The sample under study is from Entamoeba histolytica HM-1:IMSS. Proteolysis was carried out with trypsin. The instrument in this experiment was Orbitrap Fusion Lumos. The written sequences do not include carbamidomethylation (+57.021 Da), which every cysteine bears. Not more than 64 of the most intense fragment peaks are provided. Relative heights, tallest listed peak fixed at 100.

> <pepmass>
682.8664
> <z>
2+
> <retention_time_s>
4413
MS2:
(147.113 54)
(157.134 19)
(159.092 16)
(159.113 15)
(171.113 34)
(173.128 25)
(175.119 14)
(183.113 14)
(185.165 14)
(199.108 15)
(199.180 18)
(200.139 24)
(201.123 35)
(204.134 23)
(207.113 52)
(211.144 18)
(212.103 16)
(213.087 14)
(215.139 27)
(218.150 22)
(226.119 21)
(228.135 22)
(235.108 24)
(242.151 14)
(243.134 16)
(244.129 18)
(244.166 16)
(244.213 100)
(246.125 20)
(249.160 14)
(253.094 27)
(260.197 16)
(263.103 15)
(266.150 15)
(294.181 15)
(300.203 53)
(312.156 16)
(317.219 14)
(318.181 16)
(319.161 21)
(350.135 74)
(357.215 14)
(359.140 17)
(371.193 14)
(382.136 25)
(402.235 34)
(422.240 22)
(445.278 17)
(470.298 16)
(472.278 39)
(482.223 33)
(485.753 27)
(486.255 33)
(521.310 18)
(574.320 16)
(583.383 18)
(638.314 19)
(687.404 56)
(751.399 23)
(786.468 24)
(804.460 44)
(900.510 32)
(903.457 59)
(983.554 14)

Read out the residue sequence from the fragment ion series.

Precursor (2+) at m/z 682.8664: neutral mass 1363.718 Da.

y ladder from the C-terminus, baseline water + proton = 19.018:
y1 147.113: +128.095 = K
y2 218.150: +71.037 = A
y3 317.219: +99.069 = V
y4 445.278: +128.059 = Q
y5 574.320: +129.042 = E
y6 687.404: +113.084 = L/I
y7 786.468: +99.064 = V
y8 900.510: +114.042 = N
Going from the last y ion to the whole peptide (MH+): 464.22 = a stretch that the mass alone does not identify

b ions: N-terminus first, starting mass one proton (1.007):
b2 171.113: +170.106 = possibly A + V, or G + L/I
b3 318.181: +147.068 = F

From b 318.181, y 900.510 and the neutral mass: 147.04 = M(+15.99)

Sequence with mass gaps: [gap 170.106]FM[+15.9949]NVLEQVAK. I and L are not distinguished.

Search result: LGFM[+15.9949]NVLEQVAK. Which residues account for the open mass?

170.106 = LG (calculated 170.106)
The whole peptide comes to 1363.717 Da, against 1363.718 measured.

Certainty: 0.99
Fragment matches:
147.113 → y1
171.113 → b2
200.139 → y2-H2O
201.123 → y2-NH3
218.150 → y2
317.219 → y3
318.181 → b3
445.278 → y4
574.320 → y5
687.404 → y6
786.468 → y7
900.510 → y8
983.554 → y9-CH4SO